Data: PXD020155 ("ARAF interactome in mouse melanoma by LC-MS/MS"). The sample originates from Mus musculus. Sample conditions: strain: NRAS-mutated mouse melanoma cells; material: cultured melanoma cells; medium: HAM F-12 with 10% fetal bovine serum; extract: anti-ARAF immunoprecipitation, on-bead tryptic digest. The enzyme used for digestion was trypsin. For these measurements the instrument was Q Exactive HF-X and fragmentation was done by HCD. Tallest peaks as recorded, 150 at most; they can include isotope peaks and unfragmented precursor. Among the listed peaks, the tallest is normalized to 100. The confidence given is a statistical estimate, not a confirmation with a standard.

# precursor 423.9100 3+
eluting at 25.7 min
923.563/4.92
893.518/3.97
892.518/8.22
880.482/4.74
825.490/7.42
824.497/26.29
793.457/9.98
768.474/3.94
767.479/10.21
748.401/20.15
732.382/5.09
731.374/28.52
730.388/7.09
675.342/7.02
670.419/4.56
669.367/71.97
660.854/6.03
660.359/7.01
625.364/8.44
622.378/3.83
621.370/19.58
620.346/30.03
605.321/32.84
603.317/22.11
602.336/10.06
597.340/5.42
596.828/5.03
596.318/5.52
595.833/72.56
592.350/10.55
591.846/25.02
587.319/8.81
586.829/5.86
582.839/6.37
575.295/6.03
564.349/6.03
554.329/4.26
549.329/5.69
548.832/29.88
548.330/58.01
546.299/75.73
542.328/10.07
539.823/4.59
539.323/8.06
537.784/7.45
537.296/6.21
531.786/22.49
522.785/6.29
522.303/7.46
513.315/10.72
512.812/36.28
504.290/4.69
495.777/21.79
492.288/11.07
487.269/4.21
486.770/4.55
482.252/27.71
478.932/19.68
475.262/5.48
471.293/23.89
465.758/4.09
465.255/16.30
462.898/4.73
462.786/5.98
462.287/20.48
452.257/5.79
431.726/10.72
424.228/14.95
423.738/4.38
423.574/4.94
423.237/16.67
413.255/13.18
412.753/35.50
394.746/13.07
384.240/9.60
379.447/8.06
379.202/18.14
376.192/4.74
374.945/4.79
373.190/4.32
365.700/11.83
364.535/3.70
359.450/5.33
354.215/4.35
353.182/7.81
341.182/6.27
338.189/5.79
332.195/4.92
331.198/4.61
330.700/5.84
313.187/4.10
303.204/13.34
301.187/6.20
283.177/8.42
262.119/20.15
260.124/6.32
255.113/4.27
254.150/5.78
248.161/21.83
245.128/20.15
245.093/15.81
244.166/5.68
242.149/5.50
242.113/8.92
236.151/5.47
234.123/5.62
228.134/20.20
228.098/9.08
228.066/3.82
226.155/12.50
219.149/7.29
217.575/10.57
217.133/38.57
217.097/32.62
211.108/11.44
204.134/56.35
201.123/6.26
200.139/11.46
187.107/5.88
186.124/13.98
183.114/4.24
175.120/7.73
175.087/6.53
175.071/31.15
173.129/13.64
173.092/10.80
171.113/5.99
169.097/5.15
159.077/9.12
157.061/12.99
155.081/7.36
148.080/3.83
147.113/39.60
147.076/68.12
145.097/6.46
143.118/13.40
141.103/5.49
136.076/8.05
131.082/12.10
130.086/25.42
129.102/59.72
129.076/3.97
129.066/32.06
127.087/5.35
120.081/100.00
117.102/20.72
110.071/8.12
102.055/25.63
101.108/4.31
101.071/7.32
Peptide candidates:
1) SSATVGPKAPAVGK | 0.99
Modifications: none
Chemical formula: C55H96N16O18
Calculated monoisotopic mass: 1268.7089 Da
Precursor error: -0.5 ppm
Matched intensity: 36%
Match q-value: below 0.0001
Protein's organism: Mus musculus
Neutral mass: 1268.708 Da
Matched peaks: {"101.11": "imm K", "129.10": "y(1)-H2O", "130.09": "y(1)-NH3", "147.08": "a(2)", "147.11": "y(1)", "148.08": "a(2) isotope", "157.06": "b(2)-H2O", "175.07": "b(2)", "186.12": "y(2)-H2O", "187.11": "y(2)-NH3", "204.13": "y(2)", "228.10": "b(3)-H2O", "228.13": "internal AVG", "236.15": "y(5)++", "242.11": "internal SAT-H2O", "254.15": "internal VGP", "260.12": "internal SAT", "283.18": "internal GPK", "303.20": "y(3)", "354.22": "internal GPKA", "384.24": "y(8)++", "412.75": "y(9)++", "413.26": "y(9)++ isotope", "462.29": "y(10)++", "462.79": "y(10)++ isotope", "471.29": "y(5)", "475.26": "b(11)-H2O++", "512.81": "y(11)++", "513.32": "y(11)++ isotope", "539.32": "y(12)-H2O++", "539.82": "y(12)-H2O++ isotope", "542.33": "y(6)", "548.33": "y(12)++", "548.83": "y(12)++ isotope", "549.33": "y(12)++ 2nd isotope", "564.35": "internal PKAPAV", "582.84": "y(13)-H2O++", "591.85": "y(13)++", "592.35": "y(13)++ isotope", "670.42": "y(7)", "767.48": "y(8)", "824.50": "y(9)", "923.56": "y(10)"}